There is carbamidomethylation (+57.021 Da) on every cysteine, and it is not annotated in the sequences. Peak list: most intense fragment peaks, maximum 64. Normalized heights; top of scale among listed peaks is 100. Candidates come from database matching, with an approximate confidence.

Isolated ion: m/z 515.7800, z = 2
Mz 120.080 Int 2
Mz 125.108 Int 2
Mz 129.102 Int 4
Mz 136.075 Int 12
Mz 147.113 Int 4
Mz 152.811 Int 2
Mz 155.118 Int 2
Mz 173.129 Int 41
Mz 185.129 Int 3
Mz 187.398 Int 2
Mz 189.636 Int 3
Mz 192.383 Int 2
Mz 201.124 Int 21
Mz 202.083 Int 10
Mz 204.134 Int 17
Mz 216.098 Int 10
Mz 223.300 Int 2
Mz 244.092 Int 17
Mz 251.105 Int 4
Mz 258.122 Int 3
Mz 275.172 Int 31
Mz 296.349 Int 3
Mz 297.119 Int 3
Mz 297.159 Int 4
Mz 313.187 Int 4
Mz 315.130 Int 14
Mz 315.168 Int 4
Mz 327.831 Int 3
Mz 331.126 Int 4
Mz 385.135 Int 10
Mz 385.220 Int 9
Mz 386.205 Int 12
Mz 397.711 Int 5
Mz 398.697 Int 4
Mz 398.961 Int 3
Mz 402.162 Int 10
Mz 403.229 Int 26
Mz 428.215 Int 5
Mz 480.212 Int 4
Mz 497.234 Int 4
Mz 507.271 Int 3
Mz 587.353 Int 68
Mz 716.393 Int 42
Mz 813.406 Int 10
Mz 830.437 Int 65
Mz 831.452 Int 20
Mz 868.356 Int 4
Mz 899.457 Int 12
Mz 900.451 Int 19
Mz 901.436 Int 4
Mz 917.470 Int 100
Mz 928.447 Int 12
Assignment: LSNEAIQAGK
Est. probability: 99%
Theoretical neutral mass: 1029.5455 Da | Mass error: -0.0 ppm | From protein: Cytochrome b-c1 complex subunit 2, mitochondrial-like (LOC113496410, A0A7E5VSY1) | Precursor neutral mass: 1029.545 Da
Annotated peaks:
Mz 120.080 Int 2 ?
Mz 125.108 Int 2 ?
Mz 129.102 Int 4 y1-H2O
Mz 136.075 Int 12 ?
Mz 147.113 Int 4 y1
Mz 152.811 Int 2 ?
Mz 155.118 Int 2 ?
Mz 173.129 Int 41 a2
Mz 185.129 Int 3 AI internal
Mz 187.398 Int 2 ?
Mz 189.636 Int 3 ?
Mz 192.383 Int 2 ?
Mz 201.124 Int 21 b2
Mz 202.083 Int 10 SN internal
Mz 204.134 Int 17 y2
Mz 216.098 Int 10 NE-CO internal
Mz 223.300 Int 2 ?
Mz 244.092 Int 17 NE internal
Mz 251.105 Int 4 ?
Mz 258.122 Int 3 ?
Mz 275.172 Int 31 y3
Mz 296.349 Int 3 ?
Mz 297.119 Int 3 NEA-H2O internal
Mz 297.159 Int 4 b3-H2O
Mz 313.187 Int 4 AIQ internal
Mz 315.130 Int 14 NEA internal
Mz 315.168 Int 4 b3
Mz 327.831 Int 3 ?
Mz 331.126 Int 4 SNE internal
Mz 385.135 Int 10 ?
Mz 385.220 Int 9 y4-H2O
Mz 386.205 Int 12 y4-NH3
Mz 397.711 Int 5 ?
Mz 398.697 Int 4 ?
Mz 398.961 Int 3 ?
Mz 402.162 Int 10 SNEA internal
Mz 403.229 Int 26 y4
Mz 428.215 Int 5 NEAI internal
Mz 480.212 Int 4 ?
Mz 497.234 Int 4 b5-H2O
Mz 507.271 Int 3 precursor-NH3++
Mz 587.353 Int 68 y6
Mz 716.393 Int 42 y7
Mz 813.406 Int 10 y8-NH3
Mz 830.437 Int 65 y8
Mz 831.452 Int 20 ?
Mz 868.356 Int 4 ?
Mz 899.457 Int 12 y9-H2O
Mz 900.451 Int 19 y9-NH3
Mz 901.436 Int 4 ?
Mz 917.470 Int 100 y9
Mz 928.447 Int 12 ?

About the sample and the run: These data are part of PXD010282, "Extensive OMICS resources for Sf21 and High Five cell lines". Species listed for the study: Spodoptera frugiperda and Trichoplusia ni. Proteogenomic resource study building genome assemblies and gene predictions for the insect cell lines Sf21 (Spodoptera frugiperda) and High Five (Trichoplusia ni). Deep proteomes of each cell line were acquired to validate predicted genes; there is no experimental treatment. The sample: strain: High Five; material: cells; extract: tryptic peptides, high pH reversed-phase prefractionated; method: MaxQuant Andromeda peak list, HCD FTMS. The proteins had been digested by trypsin. Fragments with a clear isotope pattern were recalculated as singly charged ions.